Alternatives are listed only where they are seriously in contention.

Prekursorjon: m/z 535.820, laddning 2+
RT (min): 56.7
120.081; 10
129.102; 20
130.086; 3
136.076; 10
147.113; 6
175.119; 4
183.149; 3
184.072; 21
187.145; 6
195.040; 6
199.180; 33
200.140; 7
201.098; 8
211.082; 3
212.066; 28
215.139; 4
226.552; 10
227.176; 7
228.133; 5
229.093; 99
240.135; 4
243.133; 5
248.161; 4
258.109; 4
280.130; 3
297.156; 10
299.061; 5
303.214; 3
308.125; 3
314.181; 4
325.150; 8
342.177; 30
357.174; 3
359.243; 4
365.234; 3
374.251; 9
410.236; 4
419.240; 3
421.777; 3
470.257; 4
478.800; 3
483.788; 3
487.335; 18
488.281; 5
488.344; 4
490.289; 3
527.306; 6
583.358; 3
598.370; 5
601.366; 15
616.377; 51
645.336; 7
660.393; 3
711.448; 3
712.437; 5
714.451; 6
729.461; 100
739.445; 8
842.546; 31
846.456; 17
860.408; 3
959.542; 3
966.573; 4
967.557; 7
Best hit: NNILEIARK, confident, 99%
Explained intensity: 71% | Backbone bonds with an ion: 8 of 8 | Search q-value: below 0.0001 | Source protein: Ferritin (Ferpe_0764, H9UBI8) | Species: Fervidobacterium pennivorans | Neutral mass: 1069.625 Da | Termini: one end was not made by the enzyme
Ion assignments:
y1-H2O	129.102
y1-NH3	130.086
y1	147.113
int(IL-CO)	199.180
int(NI-CO)	200.140
a2	201.098
b2-H2O	211.082
b2-NH3	212.066
int(LE-CO)	215.139
int(IL)	227.176
int(NI)	228.133
b2	229.093
int(LE)	243.133
y2	303.214
a3	314.181
b3-NH3	325.150
b3	342.177
y6²⁺	365.234
y3	374.251
y7²⁺	421.777
int(NILE)	470.257
y8²⁺	478.800
y4	487.335
precursor-NH3²⁺	527.306
y5-H2O	598.370
y5	616.377
y6-H2O	711.448
y6-NH3	712.437
y6	729.461
y7	842.546

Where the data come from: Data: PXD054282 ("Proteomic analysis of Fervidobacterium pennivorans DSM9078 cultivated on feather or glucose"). Source species: Fervidobacterium pennivorans DSM 9078. Conditions of this sample: strain: DSM 9078; genome: CP003260. Enzyme: trypsin. Instrument used: Orbitrap Exploris 480.